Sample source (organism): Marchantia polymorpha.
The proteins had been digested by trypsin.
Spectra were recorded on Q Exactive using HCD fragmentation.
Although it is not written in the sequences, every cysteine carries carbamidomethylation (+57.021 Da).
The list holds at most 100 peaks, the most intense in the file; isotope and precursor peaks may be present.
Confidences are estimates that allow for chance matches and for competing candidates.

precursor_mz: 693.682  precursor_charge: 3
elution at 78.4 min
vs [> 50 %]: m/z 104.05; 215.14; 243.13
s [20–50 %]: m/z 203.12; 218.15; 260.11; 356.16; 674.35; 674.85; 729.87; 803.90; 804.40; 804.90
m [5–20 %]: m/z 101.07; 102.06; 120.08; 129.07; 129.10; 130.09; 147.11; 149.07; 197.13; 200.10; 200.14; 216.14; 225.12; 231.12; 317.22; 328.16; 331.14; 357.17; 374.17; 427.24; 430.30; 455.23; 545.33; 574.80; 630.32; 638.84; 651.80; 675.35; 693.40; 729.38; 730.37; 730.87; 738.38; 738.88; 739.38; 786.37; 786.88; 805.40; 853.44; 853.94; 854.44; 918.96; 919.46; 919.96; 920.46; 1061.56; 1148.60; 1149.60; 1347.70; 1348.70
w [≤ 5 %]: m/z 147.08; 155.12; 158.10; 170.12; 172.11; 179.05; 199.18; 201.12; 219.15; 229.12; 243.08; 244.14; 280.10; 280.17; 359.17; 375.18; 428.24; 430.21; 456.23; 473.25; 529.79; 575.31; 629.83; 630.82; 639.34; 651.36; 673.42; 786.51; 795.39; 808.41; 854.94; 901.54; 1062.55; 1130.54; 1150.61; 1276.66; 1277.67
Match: EIMVMQAQSCDLKDLVAK
Chance of being right: 99%
Modifications: only the fixed ones
Chemical formula: C87H151N23O29S3
Theoretical neutral mass: 2078.0210 Da
Cleavages seen: 16 of 17
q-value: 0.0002
Measured neutral mass: 2078.024 Da
Order taken from the database: E1-I2
Assigned peaks: 101.07 imm Q, 102.06 a1, 104.05 imm M, 129.10 y1-18, 130.09 y1-17, 147.11 y1, 172.11 internal QA-28, 200.10 internal QA, 200.14 y2-18, 201.12 y2-17, 203.12 internal MV-28, 215.14 a2, 216.14 a2 iso1, 218.15 y2, 219.15 y2 iso1, 225.12 b2-18, 229.12 internal DL, 231.12 internal MV, 243.13 b2, 244.14 b2 iso1, 260.11 internal MQ, 317.22 y3, 328.16 internal QAQ, 331.14 internal MQA, 356.16 b3-18, 357.17 b3-18 iso1, 359.17 internal VMQ, 374.17 b3, 375.18 b3 iso1, 430.21 internal VMQA, 430.30 y4, 455.23 b4-18, 473.25 b4, 545.33 y5, 574.80 y10^2, 575.31 y10^2 iso1, 629.83 y11-18^2, 630.32 y11-17^2, 630.82 y11-17^2 iso1, 638.84 y11^2, 639.34 y11^2 iso1, 673.42 y6, 674.35 y12^2, 674.85 y12^2 iso1, 675.35 y12^2 iso2, 729.38 y13-18^2, 729.87 y13-17^2, 730.37 y13-17^2 iso1, 730.87 y13-17^2 iso2, 738.38 y13^2, 738.88 y13^2 iso1, 739.38 y13^2 iso2, 786.51 y7, 795.39 y14-17^2, 803.90 y14^2, 804.40 y14^2 iso1, 804.90 y14^2 iso2, 805.40 y14^2 iso3, 853.44 y15^2, 853.94 y15^2 iso1, 854.44 y15^2 iso2, 854.94 y15^2 iso3, 901.54 y8, 918.96 y16^2, 919.46 y16^2 iso1, 919.96 y16^2 iso2, 920.46 y16^2 iso3, 1061.56 y9, 1148.60 y10, 1149.60 y10 iso1, 1150.61 y10 iso2, 1276.66 y11, 1277.67 y11 iso1, 1347.70 y12, 1348.70 y12 iso1